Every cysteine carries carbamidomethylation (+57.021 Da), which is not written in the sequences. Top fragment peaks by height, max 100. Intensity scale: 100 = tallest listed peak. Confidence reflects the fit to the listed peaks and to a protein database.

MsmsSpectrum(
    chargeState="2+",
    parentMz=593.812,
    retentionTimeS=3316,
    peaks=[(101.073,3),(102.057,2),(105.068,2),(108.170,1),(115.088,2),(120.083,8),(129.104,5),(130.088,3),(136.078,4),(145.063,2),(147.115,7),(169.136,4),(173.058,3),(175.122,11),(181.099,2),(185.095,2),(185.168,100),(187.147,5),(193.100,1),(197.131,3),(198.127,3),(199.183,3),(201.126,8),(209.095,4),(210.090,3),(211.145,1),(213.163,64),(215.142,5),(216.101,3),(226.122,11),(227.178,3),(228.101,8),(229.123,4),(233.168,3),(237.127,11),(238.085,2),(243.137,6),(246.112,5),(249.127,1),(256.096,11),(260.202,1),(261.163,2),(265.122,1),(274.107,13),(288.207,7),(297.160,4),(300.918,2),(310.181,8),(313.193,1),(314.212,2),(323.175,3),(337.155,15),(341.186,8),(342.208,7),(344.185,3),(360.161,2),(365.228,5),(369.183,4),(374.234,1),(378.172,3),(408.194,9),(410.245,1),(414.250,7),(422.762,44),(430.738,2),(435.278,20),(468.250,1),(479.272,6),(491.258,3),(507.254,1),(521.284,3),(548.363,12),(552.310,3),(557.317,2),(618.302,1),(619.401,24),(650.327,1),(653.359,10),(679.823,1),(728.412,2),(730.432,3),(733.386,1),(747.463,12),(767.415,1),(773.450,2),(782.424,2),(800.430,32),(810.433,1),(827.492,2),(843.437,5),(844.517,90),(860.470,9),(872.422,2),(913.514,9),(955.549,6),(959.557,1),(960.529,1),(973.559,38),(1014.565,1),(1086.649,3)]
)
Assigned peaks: 800.430 [y6] | 274.107 [b3] | 256.096 [b3-18] | 653.359 [y5] | 913.514 [y7] | 120.083 [Imm-F] | 310.181 [y2] | 147.115 [y1] | 129.104 [y1-18] | 246.112 [a3] | 369.183 [b4-18] | 136.078 [Imm-Y] | 173.058 [b2] | 130.088 [y1-17] | 552.310 [y4] | 782.424 [y6-18] | 102.057 [Imm-E] | 145.063 [a2] | 1014.565 [y8]
ID: DGTIFTELYK
Probability: 0.99
Competing matches: n/a
Chemical formula: C55H83N11O18
Backbone bonds with an ion: 7 of 9
Source protein: ABC transporter ATP-binding protein (bceA, A0A1D2L1R2)
Species: Brochothrix thermosphacta
Residues the ladder does not order: D1-G2, E7-L8
Further peaks fit a co-eluting peptide: VIEPQALFIR, charge 2, m/z 593.36; its peaks: 175.122 [y1] | 213.163 [b2] | 288.207 [y2] | 342.208 [b3] | 435.278 [y3] | 548.363 [y4] | 619.401 [y5] | 747.463 [y6] | 844.517 [y7] | 973.559 [y8] | 1086.649 [y9]

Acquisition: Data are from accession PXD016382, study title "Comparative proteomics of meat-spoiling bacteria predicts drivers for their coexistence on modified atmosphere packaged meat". The sample: material: bacterial cells; medium: meat simulation medium; time: exponential growth phase. Digestion protease: trypsin. Instrument used: Q Exactive HF-X. Fragmentation used: HCD.